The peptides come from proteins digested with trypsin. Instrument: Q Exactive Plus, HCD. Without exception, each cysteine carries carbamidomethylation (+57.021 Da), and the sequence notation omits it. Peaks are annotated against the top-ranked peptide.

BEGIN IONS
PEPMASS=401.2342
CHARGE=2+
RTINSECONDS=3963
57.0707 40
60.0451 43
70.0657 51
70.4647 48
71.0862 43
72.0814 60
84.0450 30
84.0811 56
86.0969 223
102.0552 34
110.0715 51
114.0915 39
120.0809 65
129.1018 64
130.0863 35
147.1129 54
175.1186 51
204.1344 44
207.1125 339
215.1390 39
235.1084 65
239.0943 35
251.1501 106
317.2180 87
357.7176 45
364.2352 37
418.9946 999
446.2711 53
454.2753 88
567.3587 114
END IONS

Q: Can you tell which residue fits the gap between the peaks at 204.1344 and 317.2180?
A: A residue mass of 113.0841, that of leucine or isoleucine (L/I), matches the observed gap of 113.0836.

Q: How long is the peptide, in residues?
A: Number of residues: 7.

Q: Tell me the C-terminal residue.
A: K, lysine.

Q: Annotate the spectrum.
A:
| m/z | ion |
|---|---|
| 60.0451 | a1 |
| 84.0811 | Imm-K-NH3 |
| 86.0969 | Imm-L/I |
| 110.0715 | Imm-H |
| 120.0809 | Imm-F |
| 129.1018 | y1-H2O |
| 130.0863 | y1-NH3 |
| 147.1129 | y1 |
| 204.1344 | y2 |
| 207.1125 | a2 |
| 235.1084 | b2 |
| 251.1501 | internal LH |
| 317.2180 | y3 |
| 357.7176 | y6^2+ |
| 364.2352 | internal LHI |
| 454.2753 | y4 |
| 567.3587 | y5 |

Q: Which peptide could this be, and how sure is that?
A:
#1 SFLHIGK (prob. 99%)